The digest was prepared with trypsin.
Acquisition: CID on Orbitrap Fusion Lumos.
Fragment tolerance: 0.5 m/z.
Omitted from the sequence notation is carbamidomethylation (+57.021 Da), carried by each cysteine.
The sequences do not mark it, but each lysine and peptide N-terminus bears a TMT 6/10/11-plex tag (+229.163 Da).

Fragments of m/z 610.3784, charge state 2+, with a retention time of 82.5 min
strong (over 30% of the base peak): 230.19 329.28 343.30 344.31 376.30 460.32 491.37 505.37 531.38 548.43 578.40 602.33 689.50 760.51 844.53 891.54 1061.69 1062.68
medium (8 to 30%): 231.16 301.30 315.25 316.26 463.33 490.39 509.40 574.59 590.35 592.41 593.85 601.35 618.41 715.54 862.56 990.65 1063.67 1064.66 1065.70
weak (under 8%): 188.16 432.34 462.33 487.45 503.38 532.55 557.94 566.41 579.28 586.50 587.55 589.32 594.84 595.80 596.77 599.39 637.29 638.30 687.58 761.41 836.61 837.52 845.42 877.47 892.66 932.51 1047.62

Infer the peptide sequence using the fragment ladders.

For precursor m/z 610.3784 and charge 2+: neutral mass 1218.742 Da.

Beginning at water plus a proton (19.018), read the y ions from the C-terminus:
y1 376.30: +357.28 = K(+229.16)
y2 505.37: +129.07 = E
y3 618.41: +113.04 = L/I
y4 689.50: +71.09 = A
y5 760.51: +71.01 = A
y6 891.54: +131.03 = M
The gap from the last y ion to the whole peptide (MH+) is 328.21, which corresponds to V with the terminal +229.16

b ions read from the N-terminal end; the starting point is a proton (1.007):
b1 329.28: +328.27 = V with the terminal +229.16
b2 460.32: +131.04 = M
b3 531.38: +71.06 = A
b4 602.33: +70.95 = A
b5 715.54: +113.21 = L/I
b6 844.53: +128.99 = E
Last b -> MH+ - H2O (whole peptide): 357.21 = K(+229.16)

The peptide in the match is VMAAIEK, at 1218.741 Da by calculation. These steps cannot tell L from I.

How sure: almost certain, 99%
Peak identities: 891.54 -> y(6), 531.38 -> b(3), 689.50 -> y(4), 760.51 -> y(5), 376.30 -> y(1), 329.28 -> b(1), 460.32 -> b(2), 505.37 -> y(2), 602.33 -> b(4), 844.53 -> b(6), 715.54 -> b(5), 618.41 -> y(3), 301.30 -> a(1), 845.42 -> b(6) iso1, 532.55 -> b(3) iso1, 503.38 -> a(3), 432.34 -> a(2), 687.58 -> a(5), 892.66 -> y(6) iso1, 761.41 -> y(5) iso1